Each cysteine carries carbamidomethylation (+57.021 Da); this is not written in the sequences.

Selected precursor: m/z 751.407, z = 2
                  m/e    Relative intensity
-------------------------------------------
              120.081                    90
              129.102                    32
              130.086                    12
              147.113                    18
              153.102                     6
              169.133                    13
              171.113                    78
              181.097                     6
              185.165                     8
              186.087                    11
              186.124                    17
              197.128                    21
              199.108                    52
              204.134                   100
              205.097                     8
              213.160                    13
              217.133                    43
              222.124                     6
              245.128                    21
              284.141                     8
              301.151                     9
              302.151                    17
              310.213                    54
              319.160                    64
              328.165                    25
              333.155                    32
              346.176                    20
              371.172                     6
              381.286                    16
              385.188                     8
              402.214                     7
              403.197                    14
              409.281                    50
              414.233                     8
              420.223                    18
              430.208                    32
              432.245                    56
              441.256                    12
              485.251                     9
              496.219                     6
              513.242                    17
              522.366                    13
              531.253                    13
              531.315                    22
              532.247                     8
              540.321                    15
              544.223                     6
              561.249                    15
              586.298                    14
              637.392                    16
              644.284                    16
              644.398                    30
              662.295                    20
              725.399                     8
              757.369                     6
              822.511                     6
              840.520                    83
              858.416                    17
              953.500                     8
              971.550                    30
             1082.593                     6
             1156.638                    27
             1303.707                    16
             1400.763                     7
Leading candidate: TPFGQMPVLVIDGK
Confidence in the match: 99%
PTMs: none
Matched intensity: 90%
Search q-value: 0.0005
Precursor neutral mass: 1500.799 Da
Peaks accounted for:
m/z 120.081: imm F
m/z 129.102: y1-H2O
m/z 130.086: y1-NH3
m/z 147.113: y1
m/z 169.133: internal PV-CO
m/z 171.113: a2
m/z 181.097: b2-H2O
m/z 185.165: internal VL-CO
m/z 186.087: internal GQ
m/z 186.124: y2-H2O
m/z 197.128: internal PV
m/z 199.108: b2
m/z 204.134: y2
m/z 205.097: internal FG
m/z 213.160: internal VL
m/z 217.133: internal PF-CO
m/z 245.128: internal PF
m/z 301.151: y3-H2O
m/z 302.151: internal PFG
m/z 310.213: internal PVL
m/z 319.160: y3
m/z 328.165: b3-H2O
m/z 333.155: internal FGQ
m/z 346.176: b3
m/z 385.188: b4-H2O
m/z 403.197: b4
m/z 409.281: internal PVLV
m/z 414.233: y4-H2O
m/z 430.208: internal PFGQ
m/z 432.245: y4
m/z 441.256: internal MPVL
m/z 513.242: b5-H2O
m/z 522.366: internal PVLVI
m/z 531.253: b5
m/z 531.315: y5
m/z 561.249: internal PFGQM
m/z 637.392: internal PVLVID
m/z 644.284: b6-H2O
m/z 644.398: y6
m/z 662.295: b6
m/z 822.511: y8-H2O
m/z 840.520: y8
m/z 858.416: b8
m/z 953.500: b9-H2O
m/z 971.550: y9
m/z 1082.593: y10-NH3
m/z 1156.638: y11
m/z 1303.707: y12
m/z 1400.763: y13

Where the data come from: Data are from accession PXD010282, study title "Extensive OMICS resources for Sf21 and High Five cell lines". Organisms in this study: Spodoptera frugiperda and Trichoplusia ni. Recorded for this sample: strain: Sf21; material: cells; extract: tryptic peptides, high pH reversed-phase prefractionated; method: MaxQuant Andromeda peak list, HCD FTMS. The peptides come from proteins digested with trypsin. Charge deconvolution was applied to those fragments whose charge was readable.